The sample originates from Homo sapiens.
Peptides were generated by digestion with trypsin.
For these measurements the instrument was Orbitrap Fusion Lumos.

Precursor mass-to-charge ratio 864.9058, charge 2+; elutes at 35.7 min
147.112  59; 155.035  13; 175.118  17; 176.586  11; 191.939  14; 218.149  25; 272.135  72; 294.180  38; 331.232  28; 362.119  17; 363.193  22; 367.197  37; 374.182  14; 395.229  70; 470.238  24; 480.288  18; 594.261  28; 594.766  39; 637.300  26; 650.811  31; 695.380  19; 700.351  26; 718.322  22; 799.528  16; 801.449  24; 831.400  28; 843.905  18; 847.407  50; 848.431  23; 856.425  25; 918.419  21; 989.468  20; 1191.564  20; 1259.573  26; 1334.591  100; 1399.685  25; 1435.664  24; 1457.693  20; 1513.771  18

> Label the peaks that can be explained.
147.112 -> y1 +K | 294.180 -> y2 +F | 395.229 -> y3 +T | 1259.573 -> y11 | 1457.693 -> y13 +PT | 272.135 -> b2 +RD | 470.238 -> b4 +PT | 831.400 -> b7 +PTY | 918.419 -> b8 +S | 989.468 -> b9 +A | 1334.591 -> b12 +TED | 718.322 -> b13++ +T

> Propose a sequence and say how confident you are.
RDPTPTYSATEDTFK (confident, 99%)

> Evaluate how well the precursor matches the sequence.
Since the calculated m/z is 864.9074, the error works out to -1.8 ppm.

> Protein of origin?
Low-density lipoprotein receptor-related protein 2 (LRP2, P98164), residues 4629 to 4643.

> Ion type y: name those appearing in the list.
y1, y2, y3, y11 and y13.